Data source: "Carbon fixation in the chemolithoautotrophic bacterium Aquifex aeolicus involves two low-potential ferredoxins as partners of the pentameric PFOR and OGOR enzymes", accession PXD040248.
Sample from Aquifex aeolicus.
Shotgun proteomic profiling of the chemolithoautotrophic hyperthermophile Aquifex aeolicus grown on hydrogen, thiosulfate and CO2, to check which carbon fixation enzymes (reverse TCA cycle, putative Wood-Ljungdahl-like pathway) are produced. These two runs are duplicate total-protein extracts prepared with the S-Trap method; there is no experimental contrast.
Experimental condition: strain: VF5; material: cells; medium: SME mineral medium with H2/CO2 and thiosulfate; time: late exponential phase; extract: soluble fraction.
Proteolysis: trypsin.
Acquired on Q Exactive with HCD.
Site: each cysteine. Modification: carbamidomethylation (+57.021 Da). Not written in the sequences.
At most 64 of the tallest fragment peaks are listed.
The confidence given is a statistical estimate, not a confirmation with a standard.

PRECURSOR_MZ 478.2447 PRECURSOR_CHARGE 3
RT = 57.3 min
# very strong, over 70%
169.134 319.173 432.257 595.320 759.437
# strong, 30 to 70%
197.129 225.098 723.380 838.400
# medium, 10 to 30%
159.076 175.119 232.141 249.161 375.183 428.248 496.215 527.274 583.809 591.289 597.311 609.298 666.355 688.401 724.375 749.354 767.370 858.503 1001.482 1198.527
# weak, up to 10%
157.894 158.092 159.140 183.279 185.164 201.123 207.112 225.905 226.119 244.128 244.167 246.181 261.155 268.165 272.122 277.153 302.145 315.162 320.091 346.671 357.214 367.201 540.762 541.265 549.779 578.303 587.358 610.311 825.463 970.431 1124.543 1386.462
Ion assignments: 175.119 = y1 +R | 232.141 = y2 +G | 319.173 = y3 +S | 432.257 = y4 +L | 595.320 = y5 +Y | 666.355 = y6 +A | 723.380 = y7 +G | 225.098 = b2 +SH | 496.215 = b5 +PSS | 609.298 = b6 +L | 767.370 = b8 +TG | 838.400 = b9 +A | 158.092 = y1-NH3 | 302.145 = y3-NH3 | 591.289 = b6-H2O | 346.671 = b7-H2O^2+ | 749.354 = b8-H2O | 375.183 = b8-H2O^2+ | 159.076 = internal TG | 201.123 = internal SL | 249.161 = internal YL-CO | 272.122 = internal PSS | 277.153 = internal YL
Candidate: SHPSSLTGAYLSGR
How sure: very high
Chemical formula: C61H97N19O21; Bond coverage: 10 of 13; Protein: UvrABC system protein A (uvrA, O66911); Residues: 563-576; Measured neutral mass: 1431.712 Da; Residues the ladder does not order: S1-H2, P3-S5